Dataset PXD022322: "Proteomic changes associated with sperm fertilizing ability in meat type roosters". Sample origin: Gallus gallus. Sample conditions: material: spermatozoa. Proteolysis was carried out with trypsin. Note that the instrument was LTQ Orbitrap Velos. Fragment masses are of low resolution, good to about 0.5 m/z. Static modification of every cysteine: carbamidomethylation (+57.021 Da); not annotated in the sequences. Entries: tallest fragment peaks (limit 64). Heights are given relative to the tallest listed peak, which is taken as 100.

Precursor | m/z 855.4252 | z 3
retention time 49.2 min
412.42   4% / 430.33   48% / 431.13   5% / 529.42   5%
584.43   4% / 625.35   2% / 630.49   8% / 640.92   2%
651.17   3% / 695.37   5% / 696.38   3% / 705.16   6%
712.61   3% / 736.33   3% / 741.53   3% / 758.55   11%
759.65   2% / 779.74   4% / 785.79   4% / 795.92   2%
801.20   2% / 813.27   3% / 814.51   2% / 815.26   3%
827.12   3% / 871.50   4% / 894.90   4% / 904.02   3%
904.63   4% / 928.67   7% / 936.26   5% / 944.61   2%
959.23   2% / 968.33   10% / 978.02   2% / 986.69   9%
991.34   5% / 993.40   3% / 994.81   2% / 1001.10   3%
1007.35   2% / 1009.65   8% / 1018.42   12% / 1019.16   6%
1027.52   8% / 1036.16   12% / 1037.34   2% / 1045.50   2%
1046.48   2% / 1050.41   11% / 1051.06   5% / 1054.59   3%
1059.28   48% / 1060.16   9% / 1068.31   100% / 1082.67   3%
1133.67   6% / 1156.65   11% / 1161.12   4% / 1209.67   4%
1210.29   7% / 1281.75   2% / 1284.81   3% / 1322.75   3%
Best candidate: NKVEIQTDVEQM(+15.99)M(+15.99)DLQTVPSVK
Conf.: very strong, 99%
Modified residues: oxidation on M12 and oxidation on M13
Chemical formula: C107H182N28O40S2
Explained intensity: 67%
Taxon: Gallus gallus
Residues the ladder does not order: N1-I5, T7-D8, D14-L15, P19-V21
Peak identities: 430.33 = y4 | 431.13 = y4 13C | 529.42 = y5 | 584.43 = b5 | 630.49 = y6 | 640.92 = y11++ | 712.61 = b6 | 741.53 = y7-NH3 | 758.55 = y7 | 759.65 = y7 13C | 904.02 = b15++ | 928.67 = b8 | 968.33 = b16++ | 986.69 = y9 | 1009.65 = b9-H2O or b17-H2O++ | 1018.42 = b17++ | 1027.52 = b9 | 1059.28 = b18-H2O++ | 1068.31 = b18++ | 1133.67 = y10 | 1156.65 = b10 | 1209.67 = b21++ | 1284.81 = b11